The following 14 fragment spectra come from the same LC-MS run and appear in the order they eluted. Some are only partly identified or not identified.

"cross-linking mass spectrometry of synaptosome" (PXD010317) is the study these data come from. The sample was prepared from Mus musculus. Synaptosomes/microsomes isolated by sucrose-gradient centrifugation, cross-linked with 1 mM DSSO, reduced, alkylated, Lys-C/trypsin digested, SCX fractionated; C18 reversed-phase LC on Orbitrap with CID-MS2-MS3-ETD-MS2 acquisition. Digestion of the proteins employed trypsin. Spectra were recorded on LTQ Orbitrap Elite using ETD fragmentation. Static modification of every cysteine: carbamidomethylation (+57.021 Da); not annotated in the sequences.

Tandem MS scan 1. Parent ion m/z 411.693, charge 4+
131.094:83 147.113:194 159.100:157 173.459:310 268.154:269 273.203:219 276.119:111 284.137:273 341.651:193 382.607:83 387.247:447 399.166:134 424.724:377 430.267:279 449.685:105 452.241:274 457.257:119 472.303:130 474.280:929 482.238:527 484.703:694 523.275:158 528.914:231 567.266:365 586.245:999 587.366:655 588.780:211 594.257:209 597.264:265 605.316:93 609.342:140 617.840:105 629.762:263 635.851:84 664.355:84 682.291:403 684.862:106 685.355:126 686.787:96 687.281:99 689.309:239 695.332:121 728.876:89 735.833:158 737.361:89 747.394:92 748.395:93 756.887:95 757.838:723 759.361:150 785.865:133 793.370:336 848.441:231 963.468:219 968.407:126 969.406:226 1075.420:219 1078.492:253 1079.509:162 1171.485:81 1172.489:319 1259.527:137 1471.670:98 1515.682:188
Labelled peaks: 147.113 -> y1, 131.094 -> z1, 268.154 -> z2, 452.241 -> z4, 567.266 -> z5, 284.137 -> z5^2, 682.291 -> z6, 341.651 -> z6^2, 399.166 -> z7^2, 449.685 -> z8^2, 1171.485 -> z10, 586.245 -> z10^2, 629.762 -> z11^2, 686.787 -> z12^2, 273.203 -> c2, 387.247 -> c3, 474.280 -> c4, 587.366 -> c5, 747.394 -> c6, 848.441 -> c7, 424.724 -> c7^2, 963.468 -> c8, 482.238 -> c8^2, 1078.492 -> c9, 597.264 -> c10^2, 689.309 -> c12^2, 757.838 -> c13^2, 1172.489 -> z10+H, 1259.527 -> z11+H
Leading candidate: RVNSLCTDDDSPHK
Reliability: very strong
Molecular formula: C65H106N22O26S; Monoisotopic mass: 1642.7369 Da; Organism: Mus musculus; Residues the ladder does not order: R1-V2, S11-P12

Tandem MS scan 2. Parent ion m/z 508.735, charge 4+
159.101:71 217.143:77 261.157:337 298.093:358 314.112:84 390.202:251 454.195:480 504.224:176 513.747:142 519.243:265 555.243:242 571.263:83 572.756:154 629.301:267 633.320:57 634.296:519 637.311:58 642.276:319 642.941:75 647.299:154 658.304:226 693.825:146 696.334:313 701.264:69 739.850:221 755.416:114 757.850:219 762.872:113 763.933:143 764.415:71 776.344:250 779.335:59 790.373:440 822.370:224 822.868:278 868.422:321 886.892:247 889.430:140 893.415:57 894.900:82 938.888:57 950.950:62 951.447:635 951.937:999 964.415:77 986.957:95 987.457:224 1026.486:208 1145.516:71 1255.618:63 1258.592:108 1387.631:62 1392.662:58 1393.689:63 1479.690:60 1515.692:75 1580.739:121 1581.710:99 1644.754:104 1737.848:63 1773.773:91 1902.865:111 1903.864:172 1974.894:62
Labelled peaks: 779.335 -> z7, 504.224 -> z9^2, 822.370 -> z14^2, 886.892 -> z15^2, 390.202 -> c3, 1026.486 -> c8, 513.747 -> c8^2, 1902.865 -> c16, 951.937 -> c16^2, 822.868 -> z14^2 iso1, 1903.864 -> c16 iso1
Leading candidate: RSEDQVFM(ox)IDSKCESGK
Reliability: strong
Molecular formula: C82H134N24O32S2; Monoisotopic mass: 2030.9037 Da; Organism: Mus musculus; Residues the ladder does not order: R1-S2, D4-M8, I9-D10, S11-G16

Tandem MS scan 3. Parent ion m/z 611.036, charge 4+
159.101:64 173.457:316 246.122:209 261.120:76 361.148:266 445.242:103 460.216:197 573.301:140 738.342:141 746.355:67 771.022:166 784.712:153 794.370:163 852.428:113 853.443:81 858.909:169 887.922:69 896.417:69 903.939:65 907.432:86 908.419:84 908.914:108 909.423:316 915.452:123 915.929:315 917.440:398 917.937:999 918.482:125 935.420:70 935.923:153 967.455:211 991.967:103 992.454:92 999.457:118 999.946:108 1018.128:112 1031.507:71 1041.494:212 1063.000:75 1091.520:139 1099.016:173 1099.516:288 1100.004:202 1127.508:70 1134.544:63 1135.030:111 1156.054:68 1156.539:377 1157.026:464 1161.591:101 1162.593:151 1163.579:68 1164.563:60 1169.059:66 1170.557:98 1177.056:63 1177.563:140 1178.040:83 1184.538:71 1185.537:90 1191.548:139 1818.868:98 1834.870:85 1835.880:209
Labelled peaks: 246.122 -> z2, 361.148 -> z3, 460.216 -> z4, 738.342 -> z13^2, 935.420 -> z17^2, 999.457 -> z18^2, 1091.520 -> z20^2, 771.022 -> z21^3, 261.120 -> c2, 445.242 -> c4, 573.301 -> c5, 852.428 -> c8, 967.455 -> c9, 991.967 -> c18^2, 1041.494 -> c19^2, 1099.016 -> c20^2, 1156.539 -> c21^2, 935.923 -> z17^2 iso1, 1099.516 -> c20^2 iso1
Leading candidate: NEAIQAAHDSVAQEGQCRVDDK
Reliability: strong
Molecular formula: C97H157N33O39S; Monoisotopic mass: 2440.1037 Da; Organism: Mus musculus; Residues the ladder does not order: A3-I4, A6-H8, S10-R18

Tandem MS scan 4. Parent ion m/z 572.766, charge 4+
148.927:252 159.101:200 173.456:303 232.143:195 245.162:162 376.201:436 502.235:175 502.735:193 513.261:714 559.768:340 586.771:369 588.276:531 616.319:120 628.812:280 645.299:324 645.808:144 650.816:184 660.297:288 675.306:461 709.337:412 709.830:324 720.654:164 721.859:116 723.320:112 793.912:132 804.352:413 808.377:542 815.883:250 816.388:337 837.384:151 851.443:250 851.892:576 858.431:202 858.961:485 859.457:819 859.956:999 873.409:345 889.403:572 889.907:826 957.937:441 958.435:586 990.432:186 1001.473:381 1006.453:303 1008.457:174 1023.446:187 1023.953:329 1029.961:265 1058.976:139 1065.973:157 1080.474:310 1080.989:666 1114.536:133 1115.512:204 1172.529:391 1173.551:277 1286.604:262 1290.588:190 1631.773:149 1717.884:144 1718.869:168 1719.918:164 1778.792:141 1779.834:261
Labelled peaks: 159.101 -> z1, 616.319 -> z5, 1286.604 -> z11, 721.859 -> z12^2, 502.235 -> c9^2, 723.320 -> c13^2, 837.384 -> c15^2, 957.937 -> c17^2, 1065.973 -> c19^2, 502.735 -> c9^2 iso1, 958.435 -> c17^2 iso1
Leading candidate: QM(ox)MSAAHGREPESVEQLESR
Reliability: weak
Close rivals: QMM(ox)SAAHGREPESVEQLESR (very weak)
Localization is not certain.
Organism: Mus musculus

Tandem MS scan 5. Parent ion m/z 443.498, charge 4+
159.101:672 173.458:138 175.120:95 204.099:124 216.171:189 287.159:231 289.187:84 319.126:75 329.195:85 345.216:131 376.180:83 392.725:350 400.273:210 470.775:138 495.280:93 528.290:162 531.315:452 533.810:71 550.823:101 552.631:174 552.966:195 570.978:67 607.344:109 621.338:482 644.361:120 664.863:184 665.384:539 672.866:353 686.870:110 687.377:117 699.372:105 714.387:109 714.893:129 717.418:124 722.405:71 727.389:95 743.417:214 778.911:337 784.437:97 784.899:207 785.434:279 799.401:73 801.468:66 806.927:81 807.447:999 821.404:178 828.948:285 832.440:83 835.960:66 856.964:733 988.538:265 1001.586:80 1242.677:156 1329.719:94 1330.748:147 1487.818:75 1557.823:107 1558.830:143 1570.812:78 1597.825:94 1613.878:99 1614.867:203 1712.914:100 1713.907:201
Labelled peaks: 175.120 -> y1, 644.361 -> y5, 159.101 -> z1, 287.159 -> z2, 784.437 -> z6, 392.725 -> z6^2, 470.775 -> z7^2, 528.290 -> z8^2, 621.338 -> z10^2, 664.863 -> z11^2, 714.387 -> z12^2, 778.911 -> z13^2, 552.631 -> z14^3, 216.171 -> c2, 345.216 -> c3, 531.315 -> c5, 717.418 -> c7, 832.440 -> c8, 988.538 -> c9, 686.870 -> c12^2, 743.417 -> c13^2, 1613.878 -> c14, 807.447 -> c14^2, 1242.677 -> z10+H, 1557.823 -> z13+H, 552.966 -> z14^3 iso1, 687.377 -> c12^2 iso1, 714.893 -> z12^2 iso1, 1558.830 -> z13+H iso1
Leading candidate: VVEVSSVDRRPMLQR
Reliability: very strong
Molecular formula: C74H131N25O23S; Monoisotopic mass: 1769.9570 Da; Organism: Mus musculus; Residues the ladder does not order: S6-V7, R10-M12

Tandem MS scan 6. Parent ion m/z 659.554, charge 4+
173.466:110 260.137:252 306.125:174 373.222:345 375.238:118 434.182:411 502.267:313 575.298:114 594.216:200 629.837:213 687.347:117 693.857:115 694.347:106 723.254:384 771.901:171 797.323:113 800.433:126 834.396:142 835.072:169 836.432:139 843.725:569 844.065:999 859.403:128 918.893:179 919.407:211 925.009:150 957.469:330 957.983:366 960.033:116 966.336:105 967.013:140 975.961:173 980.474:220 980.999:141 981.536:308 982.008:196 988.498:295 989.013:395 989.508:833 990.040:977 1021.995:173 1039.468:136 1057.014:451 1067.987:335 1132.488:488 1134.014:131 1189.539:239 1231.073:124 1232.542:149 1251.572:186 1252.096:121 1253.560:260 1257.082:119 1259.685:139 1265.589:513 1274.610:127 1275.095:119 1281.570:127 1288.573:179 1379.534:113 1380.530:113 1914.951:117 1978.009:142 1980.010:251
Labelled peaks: 260.137 -> z2, 373.222 -> z3, 502.267 -> z4, 687.347 -> z6, 800.433 -> z7, 693.857 -> z12^2, 771.901 -> z13^2, 957.469 -> z16^2, 1021.995 -> z17^2, 306.125 -> c2, 434.182 -> c3, 594.216 -> c4, 723.254 -> c5, 966.336 -> c7, 1379.534 -> c10, 918.893 -> c14^2, 1039.468 -> c16^2, 1067.987 -> c17^2, 1132.488 -> c18^2, 1253.560 -> c20^2, 1914.951 -> z16+H, 1380.530 -> c10 iso1
Leading candidate: CQQCEDQQREEATRLQGELEK
Reliability: very strong
Molecular formula: C103H171N35O42S2; Monoisotopic mass: 2634.1762 Da; Organism: Mus musculus; Residues the ladder does not order: C1-Q2, D6-Q7, E11-R14

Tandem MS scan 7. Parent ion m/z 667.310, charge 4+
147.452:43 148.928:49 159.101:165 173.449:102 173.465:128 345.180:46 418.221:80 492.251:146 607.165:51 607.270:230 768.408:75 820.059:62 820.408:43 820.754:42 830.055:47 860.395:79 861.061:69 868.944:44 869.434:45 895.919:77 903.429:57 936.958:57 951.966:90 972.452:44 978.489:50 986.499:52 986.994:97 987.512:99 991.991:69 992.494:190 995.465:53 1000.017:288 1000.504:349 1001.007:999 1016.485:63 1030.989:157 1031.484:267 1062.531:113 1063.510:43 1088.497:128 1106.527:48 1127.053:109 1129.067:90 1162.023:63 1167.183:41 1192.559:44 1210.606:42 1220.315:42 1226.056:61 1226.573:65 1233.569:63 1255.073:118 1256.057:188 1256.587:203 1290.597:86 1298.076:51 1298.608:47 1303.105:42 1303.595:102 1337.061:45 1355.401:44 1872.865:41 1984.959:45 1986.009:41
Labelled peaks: 159.101 -> z1, 345.180 -> z2, 492.251 -> z3, 607.270 -> z4, 860.395 -> z22^3, 995.465 -> c18^2, 1030.989 -> c19^2, 1088.497 -> c20^2, 1162.023 -> c21^2, 1255.073 -> c22^2, 1192.559 -> z10+H, 1031.484 -> c19^2 iso1
Leading candidate: AEQM(ox)ASVQNAQRENAGDRADFWR
Reliability: strong
Molecular formula: C109H168N38O39S; Monoisotopic mass: 2665.2052 Da; Organism: Mus musculus; Residues the ladder does not order: E2-R18

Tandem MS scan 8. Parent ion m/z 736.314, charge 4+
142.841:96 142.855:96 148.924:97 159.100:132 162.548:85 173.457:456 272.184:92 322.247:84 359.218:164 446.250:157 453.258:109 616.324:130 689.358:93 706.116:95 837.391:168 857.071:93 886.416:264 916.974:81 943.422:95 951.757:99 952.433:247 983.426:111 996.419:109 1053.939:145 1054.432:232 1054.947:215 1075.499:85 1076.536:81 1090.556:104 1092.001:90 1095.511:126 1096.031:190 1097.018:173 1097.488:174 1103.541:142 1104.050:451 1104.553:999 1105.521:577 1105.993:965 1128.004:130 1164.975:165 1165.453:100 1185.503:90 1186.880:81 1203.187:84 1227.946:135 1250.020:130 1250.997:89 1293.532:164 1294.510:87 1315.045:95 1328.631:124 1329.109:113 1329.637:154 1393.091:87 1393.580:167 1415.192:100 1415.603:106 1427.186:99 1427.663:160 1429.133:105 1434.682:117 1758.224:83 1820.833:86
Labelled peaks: 159.100 -> z1, 272.184 -> z2, 359.218 -> z3, 446.250 -> z4, 837.391 -> z7, 1393.580 -> z13, 453.258 -> c4, 616.324 -> c5, 996.419 -> c18^2, 1053.939 -> c19^2, 1393.091 -> c25^2, 1054.432 -> c19^2 iso1
Leading candidate: VAQHYHCSSGDYQSAGPEDDFESSLR
Reliability: strong
Molecular formula: C123H176N36O47S; Monoisotopic mass: 2941.2209 Da; Organism: Mus musculus; Residues the ladder does not order: V1-H4, H6-Q13, S14-E18, D20-E22

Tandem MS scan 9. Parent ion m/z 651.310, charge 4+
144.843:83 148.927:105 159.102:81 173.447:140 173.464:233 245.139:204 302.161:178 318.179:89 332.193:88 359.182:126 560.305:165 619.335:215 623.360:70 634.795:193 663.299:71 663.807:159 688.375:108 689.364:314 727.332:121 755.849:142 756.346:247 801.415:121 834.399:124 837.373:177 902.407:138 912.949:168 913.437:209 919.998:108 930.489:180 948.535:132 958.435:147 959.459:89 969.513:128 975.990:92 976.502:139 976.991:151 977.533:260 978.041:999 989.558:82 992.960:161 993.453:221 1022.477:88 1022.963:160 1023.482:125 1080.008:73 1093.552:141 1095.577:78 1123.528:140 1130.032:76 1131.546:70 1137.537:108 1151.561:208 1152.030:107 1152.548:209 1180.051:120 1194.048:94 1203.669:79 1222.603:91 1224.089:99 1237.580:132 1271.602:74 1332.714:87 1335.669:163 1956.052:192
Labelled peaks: 318.179 -> y3, 245.139 -> z2, 302.161 -> z3, 359.182 -> z4, 619.335 -> z6, 634.795 -> z11^2, 663.299 -> z12^2, 727.332 -> z13^2, 755.849 -> z14^2, 837.373 -> z15^2, 958.435 -> z17^2, 1022.477 -> z18^2, 332.193 -> c3, 560.305 -> c5, 688.375 -> c6, 930.489 -> c8, 1093.552 -> c9, 1335.669 -> c12, 912.949 -> c16^2, 992.960 -> c17^2, 1180.051 -> c21^2, 756.346 -> z14^2 iso1, 993.453 -> c17^2 iso1
Leading candidate: SNLDLQLEYGQGHQSHCFLGGNK
Reliability: very strong
Molecular formula: C111H168N34O37S; Monoisotopic mass: 2601.2030 Da; Organism: Mus musculus; Residues the ladder does not order: S1-L3, D4-L5, L7-E8, H13-H16, F18-L19, N22-K23

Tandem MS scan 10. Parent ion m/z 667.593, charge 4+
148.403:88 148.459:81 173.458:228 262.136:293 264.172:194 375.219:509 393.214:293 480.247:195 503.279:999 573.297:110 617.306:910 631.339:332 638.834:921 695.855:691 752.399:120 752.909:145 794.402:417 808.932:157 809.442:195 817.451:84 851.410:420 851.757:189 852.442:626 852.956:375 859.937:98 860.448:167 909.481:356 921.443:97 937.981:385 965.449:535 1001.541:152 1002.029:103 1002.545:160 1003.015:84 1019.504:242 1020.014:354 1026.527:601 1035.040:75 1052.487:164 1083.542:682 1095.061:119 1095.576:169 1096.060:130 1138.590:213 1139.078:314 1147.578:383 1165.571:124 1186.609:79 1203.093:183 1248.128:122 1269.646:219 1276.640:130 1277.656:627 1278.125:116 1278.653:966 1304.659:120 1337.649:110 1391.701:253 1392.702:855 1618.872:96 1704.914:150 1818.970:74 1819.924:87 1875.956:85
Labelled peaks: 262.136 -> z2, 375.219 -> z3, 503.279 -> z4, 631.339 -> z5, 794.402 -> z6, 638.834 -> z10^2, 695.855 -> z11^2, 752.399 -> z12^2, 808.932 -> z13^2, 909.481 -> z15^2, 1026.527 -> z17^2, 1095.061 -> z18^2, 1138.590 -> z19^2, 1203.093 -> z20^2, 264.172 -> c2, 393.214 -> c3, 480.247 -> c4, 617.306 -> c5, 851.410 -> c7, 965.449 -> c8, 1052.487 -> c9, 1165.571 -> c10, 1278.653 -> c11, 1392.702 -> c12, 859.937 -> c15^2, 937.981 -> c16^2, 1019.504 -> c17^2, 1083.542 -> c18^2, 1147.578 -> c19^2, 1269.646 -> c21^2, 1704.914 -> z14+H, 1818.970 -> z15+H, 1020.014 -> c17^2 iso1
Leading candidate: VFESHSFNSILNQPTRYQQIMK
Reliability: very strong
Molecular formula: C119H183N33O35S; Monoisotopic mass: 2666.3275 Da; Organism: Mus musculus; Residues the ladder does not order: V1-F2, S6-F7, Q13-T15

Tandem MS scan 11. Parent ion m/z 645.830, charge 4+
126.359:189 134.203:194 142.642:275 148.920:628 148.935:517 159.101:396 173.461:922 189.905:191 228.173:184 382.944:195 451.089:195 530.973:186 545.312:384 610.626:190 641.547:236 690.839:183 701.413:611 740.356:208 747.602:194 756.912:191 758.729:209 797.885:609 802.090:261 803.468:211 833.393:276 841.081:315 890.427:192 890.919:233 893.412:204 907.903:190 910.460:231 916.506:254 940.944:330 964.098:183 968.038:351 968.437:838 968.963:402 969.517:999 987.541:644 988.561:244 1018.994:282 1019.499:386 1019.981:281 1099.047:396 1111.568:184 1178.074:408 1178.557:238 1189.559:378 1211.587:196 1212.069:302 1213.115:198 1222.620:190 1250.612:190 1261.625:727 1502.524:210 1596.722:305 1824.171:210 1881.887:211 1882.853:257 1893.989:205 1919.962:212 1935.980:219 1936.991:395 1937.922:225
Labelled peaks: 159.101 -> z1, 690.839 -> z12^2, 797.885 -> z14^2, 833.393 -> z15^2, 890.427 -> z16^2, 940.944 -> z17^2, 1018.994 -> z18^2, 228.173 -> c2, 545.312 -> c5, 701.413 -> c6, 916.506 -> c8, 987.541 -> c9, 1019.499 -> z18^2 iso1
Leading candidate: IPYPGRTNADVMSALSQGYRMPR
Reliability: strong
Molecular formula: C111H178N34O33S2; Monoisotopic mass: 2579.2737 Da; Organism: Mus musculus; Residues the ladder does not order: I1-P2, Y3-G5, D10-V11, M12-P22

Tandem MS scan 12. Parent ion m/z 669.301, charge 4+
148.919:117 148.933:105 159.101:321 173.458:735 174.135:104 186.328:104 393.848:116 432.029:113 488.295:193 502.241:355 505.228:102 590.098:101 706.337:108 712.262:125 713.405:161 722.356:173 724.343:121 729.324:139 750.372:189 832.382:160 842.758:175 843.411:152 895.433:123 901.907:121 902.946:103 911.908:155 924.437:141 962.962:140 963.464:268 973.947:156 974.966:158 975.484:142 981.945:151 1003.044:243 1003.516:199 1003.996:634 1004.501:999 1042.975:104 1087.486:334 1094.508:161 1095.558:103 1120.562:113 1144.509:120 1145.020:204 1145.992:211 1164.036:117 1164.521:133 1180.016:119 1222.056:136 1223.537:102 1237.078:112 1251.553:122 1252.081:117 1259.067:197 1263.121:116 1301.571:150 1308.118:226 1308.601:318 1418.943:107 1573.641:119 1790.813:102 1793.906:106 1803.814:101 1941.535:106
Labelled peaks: 159.101 -> z1, 502.241 -> z4, 706.337 -> z6, 901.907 -> z17^2, 973.947 -> z19^2, 1164.036 -> z22^2, 505.228 -> c4, 729.324 -> c6, 724.343 -> c14^2, 911.908 -> c18^2, 1087.486 -> c21^2, 1259.067 -> c24^2
Leading candidate: ESDRSHSGSSSSLLSAGCFFGDEVR
Reliability: strong
Molecular formula: C109H168N34O43S; Monoisotopic mass: 2673.1725 Da; Organism: Mus musculus; Residues the ladder does not order: E1-D3, S5-H6, S7-G8, S9-L14, S15-C18, F20-G21, D22-V24

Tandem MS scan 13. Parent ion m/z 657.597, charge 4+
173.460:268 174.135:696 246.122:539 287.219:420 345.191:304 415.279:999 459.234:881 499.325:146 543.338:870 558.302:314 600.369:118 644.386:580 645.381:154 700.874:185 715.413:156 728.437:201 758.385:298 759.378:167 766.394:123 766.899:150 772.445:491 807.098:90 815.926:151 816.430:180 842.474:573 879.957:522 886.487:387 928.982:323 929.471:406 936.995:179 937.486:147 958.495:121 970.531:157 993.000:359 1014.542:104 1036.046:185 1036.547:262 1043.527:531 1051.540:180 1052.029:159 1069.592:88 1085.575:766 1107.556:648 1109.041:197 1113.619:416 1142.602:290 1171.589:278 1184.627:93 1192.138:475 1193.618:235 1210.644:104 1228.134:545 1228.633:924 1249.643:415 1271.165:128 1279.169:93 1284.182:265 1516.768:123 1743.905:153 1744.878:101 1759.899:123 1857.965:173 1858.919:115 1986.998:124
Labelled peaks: 246.122 -> z2, 345.191 -> z3, 459.234 -> z4, 558.302 -> z5, 700.874 -> z12^2, 758.385 -> z13^2, 928.982 -> z16^2, 993.000 -> z17^2, 1043.527 -> z18^2, 1107.556 -> z19^2, 1171.589 -> z20^2, 1228.134 -> z21^2, 174.135 -> c1, 287.219 -> c2, 415.279 -> c3, 543.338 -> c4, 644.386 -> c5, 772.445 -> c6, 886.487 -> c7, 1014.542 -> c8, 1113.619 -> c9, 1228.633 -> c10, 1036.046 -> c17^2, 1085.575 -> c18^2, 1142.602 -> c19^2, 1192.138 -> c20^2, 1249.643 -> c21^2, 715.413 -> z6+H, 1516.768 -> z13+H, 1743.905 -> z15+H, 1036.547 -> c17^2 iso1
Leading candidate: RLQQTQNQVDEVVDIMRVNVDK
Reliability: very strong
Molecular formula: C109H187N35O38S; Monoisotopic mass: 2626.3497 Da; Organism: Mus musculus; Residues the ladder does not order: E11-R17

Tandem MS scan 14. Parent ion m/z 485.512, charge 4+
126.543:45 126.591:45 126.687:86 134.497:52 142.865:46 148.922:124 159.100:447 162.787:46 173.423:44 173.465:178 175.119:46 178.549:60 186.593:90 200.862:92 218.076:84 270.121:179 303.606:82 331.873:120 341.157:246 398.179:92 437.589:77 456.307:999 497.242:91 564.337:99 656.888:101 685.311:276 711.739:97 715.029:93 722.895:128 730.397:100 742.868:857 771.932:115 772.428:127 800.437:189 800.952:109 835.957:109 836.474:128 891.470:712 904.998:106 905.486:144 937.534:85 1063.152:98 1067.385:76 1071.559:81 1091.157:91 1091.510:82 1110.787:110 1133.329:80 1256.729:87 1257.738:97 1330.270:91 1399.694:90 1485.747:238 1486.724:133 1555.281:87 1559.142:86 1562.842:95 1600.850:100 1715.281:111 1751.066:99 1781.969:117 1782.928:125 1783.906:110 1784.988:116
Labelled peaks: 175.119 -> y1, 159.100 -> z1, 456.307 -> z4, 771.932 -> z14^2, 800.437 -> z15^2, 835.957 -> z16^2, 270.121 -> c2, 341.157 -> c3, 398.179 -> c4, 497.242 -> c5, 685.311 -> c7, 742.868 -> c14^2, 891.470 -> c17^2, 1256.729 -> z11+H, 772.428 -> z14^2 iso1, 1257.738 -> z11+H iso1
Leading candidate: DHAGVMGESNRLLSALIR
Reliability: strong
Molecular formula: C81H139N27O26S; Monoisotopic mass: 1938.0105 Da; Residues the ladder does not order: D1-H2, M6-G7, E8-S14, A15-I17